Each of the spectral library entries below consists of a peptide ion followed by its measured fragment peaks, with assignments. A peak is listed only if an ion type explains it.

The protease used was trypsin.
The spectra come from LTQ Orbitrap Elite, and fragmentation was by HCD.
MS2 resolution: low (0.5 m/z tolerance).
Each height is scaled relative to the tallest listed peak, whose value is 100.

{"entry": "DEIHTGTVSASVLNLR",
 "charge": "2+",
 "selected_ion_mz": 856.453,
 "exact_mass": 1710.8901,
 "peak_list": [[175.2,17,"y1"],[245.1,23,"b2"],[467.3,20,"a4"],[495.2,39,"b4"],[578.2,13,"b5-H2O"],[596.3,23,"b5"],[614.5,13,"y5"],[669.1,82,"y13-H2O^2+"],[678.1,82,"y13^2+"],[701.6,21,"y6"],[725.6,26,"y14-H2O^2+"],[734.7,17,"y14^2+"],[835.5,16,"b8-H2O"],[847.7,80,"prec-H2O^2+"],[859.5,37,"y8"],[958.8,23,"y9"],[959.7,16,"y9 iso1"],[1059.7,14,"y10"],[1116.7,86,"y11"],[1117.7,53,"y11 iso1"],[1217.8,100,"y12"],[1218.7,58,"y12 iso1"],[1354.8,13,"y13"],[1355.8,13,"y13 iso1"]]}
Confidence in the match: 99%

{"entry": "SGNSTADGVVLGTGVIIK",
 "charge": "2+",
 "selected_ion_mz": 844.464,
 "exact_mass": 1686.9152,
 "peak_list": [[259.0,24,"b3"],[373.3,19,"y3"],[447.2,21,"b5"],[501.2,25,"b6-NH3"],[519.3,25,"y11-H2O^2+"],[529.4,20,"y5"],[672.1,18,"y14^2+ or b8-H2O"],[673.2,22,"b8-NH3"],[687.4,100,"y7"],[800.6,64,"y8"],[899.7,76,"y9"],[900.6,22,"y9 iso1"],[1055.7,69,"y11"],[1170.8,58,"y12"],[1171.9,29,"y12 iso1"],[1241.8,46,"y13"],[1242.8,38,"y13 iso1"],[1342.9,29,"y14"]]}
Confidence in the match: 99%

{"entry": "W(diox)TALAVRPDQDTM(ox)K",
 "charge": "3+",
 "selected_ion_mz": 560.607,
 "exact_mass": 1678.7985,
 "peak_list": [[147.1,7,"y1"],[292.2,7,"a2"],[302.2,10,"b2-H2O"],[320.2,9,"b2"],[391.1,7,"b3"],[395.2,14,"y3"],[503.9,15,"y8^2+"],[553.5,40,"y9^2+"],[589.0,100,"y10^2+"],[645.6,50,"y11^2+"],[681.1,68,"y12^2+"],[731.6,29,"y13^2+"]]}
Confidence in the match: 90%

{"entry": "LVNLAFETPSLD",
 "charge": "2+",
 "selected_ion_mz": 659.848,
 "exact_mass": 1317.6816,
 "peak_list": [[185.2,52,"a2"],[213.1,25,"b2"],[229.1,36,"y2-H2O"],[247.1,27,"y2"],[299.2,22,"a3"],[327.2,51,"b3"],[412.3,18,"a4"],[431.3,100,"y4"],[432.2,12,"y4 iso1"],[440.3,14,"b4"],[511.3,22,"b5"],[532.3,27,"y5"],[533.4,10,"y5 iso1"],[641.4,13,"b6-NH3"],[787.3,11,"b7"],[871.4,12,"b8-NH3"],[888.5,16,"b8"]]}
Confidence in the match: 99%